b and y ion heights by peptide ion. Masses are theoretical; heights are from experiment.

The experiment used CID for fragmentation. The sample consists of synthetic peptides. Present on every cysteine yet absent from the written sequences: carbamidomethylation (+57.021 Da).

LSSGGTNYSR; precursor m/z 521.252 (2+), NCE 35
175.119   278 = y1
201.123   2500 = b2
262.151   1250 = y2
288.155   139 = b3
345.177   417 = b4
349.167   139 = y6(2+)
402.198   278 = b5
421.194   5136 = y8(2+)
425.214   1250 = y3
464.710   2639 = y9(2+)
503.246   7363 = b6
539.257   1528 = y4
617.289   278 = b7
640.305   1944 = y5
697.326   2361 = y6
754.348   3750 = y7
780.352   278 = b8
841.380   9999 = y8
928.412   1944 = y9

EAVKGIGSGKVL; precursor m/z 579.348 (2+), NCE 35
201.087   549 = b2
231.170   659 = y2
300.155   439 = b3
359.265   110 = y3
371.708   110 = b8(2+)
416.287   330 = y4
428.250   110 = b4
429.774   769 = y9(2+)
464.267   549 = b10(2+)
479.308   1428 = y10(2+)
485.272   330 = b5
503.319   330 = y5
513.801   9999 = b11(2+)
514.827   879 = y11(2+)
560.340   1428 = y6
598.356   879 = b6
655.377   220 = b7
673.424   330 = y7
730.446   1977 = y8
742.409   330 = b8
799.431   439 = b9
858.541   879 = y9
927.526   2197 = b10
957.609   220 = y10

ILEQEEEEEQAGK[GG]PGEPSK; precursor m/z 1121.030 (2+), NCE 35
331.198   1100 = y3
484.277   100 = b4
517.262   300 = y5
613.319   200 = b5
614.314   9999 = y6
742.362   200 = b6
856.452   700 = y7
871.404   400 = b7
913.474   2199 = y8
943.424   300 = y16(2+)
955.934   100 = b16(2+)
984.511   1700 = y9
1000.447   700 = b8
1007.945   500 = y17(2+)
1047.977   100 = b18(2+)
1064.487   1100 = y18(2+)
1129.490   500 = b9
1241.612   1000 = y11
1257.548   1200 = b10
1328.585   2300 = b11
1370.655   700 = y12
1385.607   500 = b12
1499.697   700 = y13
1627.745   6000 = b13
1628.740   2199 = y14
1757.782   200 = y15
1781.819   200 = b15
1910.861   1899 = b16

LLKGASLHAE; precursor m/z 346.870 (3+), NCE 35
148.060   400 = y1
219.098   600 = y2
227.175   600 = b2
242.168   600 = b5(2+)
278.640   1000 = y5(2+)
285.684   200 = b6(2+)
356.156   300 = y3
406.717   4299 = y8(2+)
410.756   1000 = b8(2+)
446.274   800 = b9(2+)
463.259   9999 = y9(2+)
469.241   700 = y4
483.329   400 = b5
556.273   600 = y5
683.445   100 = b7
684.331   900 = y7

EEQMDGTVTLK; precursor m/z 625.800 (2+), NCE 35
259.092   454 = b2
260.197   1817 = y2
361.245   7045 = y3
387.151   909 = b3
460.313   2500 = y4
496.758   4772 = y9(2+)
518.192   1136 = b4
561.361   2273 = y5
618.382   8861 = y6
633.218   454 = b5
690.240   227 = b6
733.409   9999 = y7
791.288   227 = b7
864.450   6591 = y8
890.356   1136 = b8
991.404   454 = b9
992.508   1817 = y9
1104.488   1136 = b10
1121.551   909 = y10

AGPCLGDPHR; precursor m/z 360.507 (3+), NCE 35
129.066   500 = b2
156.593   100 = y2(2+)
175.119   800 = y1
205.119   9999 = y3(2+)
262.632   200 = y4(2+)
291.143   400 = y5(2+)
312.178   1500 = y2
347.685   400 = y6(2+)
386.149   300 = b4
409.231   700 = y3
427.701   700 = y7(2+)
453.200   300 = b9(2+)
476.227   4699 = y8(2+)
499.233   300 = b5
504.738   700 = y9(2+)
671.282   2199 = b7

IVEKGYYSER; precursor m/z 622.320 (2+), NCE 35
213.160   800 = b2
304.162   100 = y2
342.202   600 = b3
391.194   700 = y3
451.722   2199 = y7(2+)
470.297   300 = b4
516.243   2800 = y8(2+)
527.319   300 = b5
554.257   1400 = y4
565.777   2900 = y9(2+)
690.382   300 = b6
717.320   1400 = y5
774.342   9999 = y6
853.445   200 = b7
902.437   2300 = y7
1031.479   3501 = y8
1069.520   300 = b9
1130.548   100 = y9

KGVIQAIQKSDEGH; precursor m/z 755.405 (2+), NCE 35
213.098   517 = y2
285.192   862 = b3
342.141   2759 = y3
355.732   172 = b7(2+)
398.276   3447 = b4
419.761   345 = b8(2+)
457.168   2069 = y4
492.741   345 = y9(2+)
526.335   3794 = b5
527.324   690 = b10(2+)
544.200   5864 = y5
556.770   690 = y10(2+)
584.838   1207 = b11(2+)
597.372   3103 = b6
613.312   1034 = y11(2+)
649.359   1897 = b12(2+)
662.846   2413 = y12(2+)
672.295   5346 = y6
677.870   2932 = b13(2+)
691.357   9828 = y13(2+)
710.456   8446 = b7
800.353   1897 = y7
838.515   5346 = b8
913.437   7240 = y8
966.609   7240 = b9
984.474   7240 = y9
1053.641   1379 = b10
1112.533   3103 = y10
1168.668   9999 = b11
1225.617   2069 = y11
1297.711   6035 = b12
1354.733   6894 = b13
1381.707   345 = y13

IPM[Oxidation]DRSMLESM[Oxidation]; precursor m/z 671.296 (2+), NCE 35
253.085   2099 = y2
382.128   500 = y3
424.194   100 = b7(2+)
473.206   300 = b4
480.736   100 = b8(2+)
495.212   700 = y4
545.257   700 = b9(2+)
566.228   200 = y9(2+)
588.773   800 = b10(2+)
614.754   9999 = y10(2+)
626.252   400 = y5
629.308   400 = b5
713.284   100 = y6
716.340   300 = b6
847.380   1400 = b7
869.386   500 = y7
960.464   2800 = b8
984.412   400 = y8
1089.507   3200 = b9
1131.448   600 = y9
1176.539   1100 = b10
1228.501   200 = y10

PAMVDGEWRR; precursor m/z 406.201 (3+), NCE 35
169.097   1500 = b2
175.119   300 = y1
259.153   3000 = y3(2+)
300.138   500 = b3
331.220   200 = y2
352.185   9101 = y5(2+)
399.206   1300 = b4
409.699   200 = y6(2+)
459.233   1400 = y7(2+)
514.233   1600 = b5
517.299   300 = y3
521.742   300 = b9(2+)
524.753   9999 = y8(2+)
560.272   6801 = y9(2+)
700.297   300 = b7

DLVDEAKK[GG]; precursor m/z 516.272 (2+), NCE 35
229.118   4799 = b2
261.156   1000 = y1
328.187   2300 = b3
389.251   1000 = y2
402.217   2300 = y6(2+)
443.214   800 = b4
460.288   2800 = y3
572.256   900 = b5
589.330   2099 = y4
643.293   900 = b6
704.357   9999 = y5
771.388   300 = b7
803.426   5297 = y6

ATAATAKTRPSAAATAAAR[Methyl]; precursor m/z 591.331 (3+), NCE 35
173.092   200 = b2
189.135   200 = y1
244.129   700 = b3
252.150   100 = y5(2+)
287.669   400 = y6(2+)
315.166   500 = b4
331.209   300 = y3
402.246   400 = y4
416.214   300 = b5
436.751   1200 = b9(2+)
450.749   900 = y10(2+)
485.277   400 = b10(2+)
503.294   900 = y5
528.793   1100 = b11(2+)
564.312   500 = b12(2+)
574.331   1100 = y6
579.323   9999 = y12(2+)
615.346   1400 = b7
635.349   300 = b14(2+)
643.370   7299 = y13(2+)
645.368   500 = y7
678.889   9901 = y14(2+)
685.873   200 = b15(2+)
716.405   400 = y8
721.392   300 = b16(2+)
729.413   8100 = y15(2+)
756.910   400 = b17(2+)
764.931   5898 = y16(2+)
792.429   900 = b18(2+)
800.450   7900 = y17(2+)
803.437   100 = y9
850.974   300 = y18(2+)
872.495   300 = b9
900.490   1600 = y10

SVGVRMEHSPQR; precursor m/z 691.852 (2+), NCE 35
244.129   600 = b3
303.178   300 = y2
315.673   500 = b6(2+)
343.198   300 = b4
400.230   1999 = y3
448.724   200 = b8(2+)
487.262   2500 = y4
492.240   400 = b9(2+)
499.299   1800 = b5
520.756   200 = y8(2+)
540.766   300 = b10(2+)
570.291   500 = y9(2+)
598.801   1200 = y10(2+)
604.796   1100 = b11(2+)
624.321   9999 = y5
630.339   1000 = b6
648.336   900 = y11(2+)
753.364   1300 = y6
759.382   8197 = b7
884.404   3100 = y7
896.441   2199 = b8
983.473   3100 = b9
1040.505   200 = y8
1080.526   200 = b10
1139.574   100 = y9
1196.595   100 = y10
1208.584   2600 = b11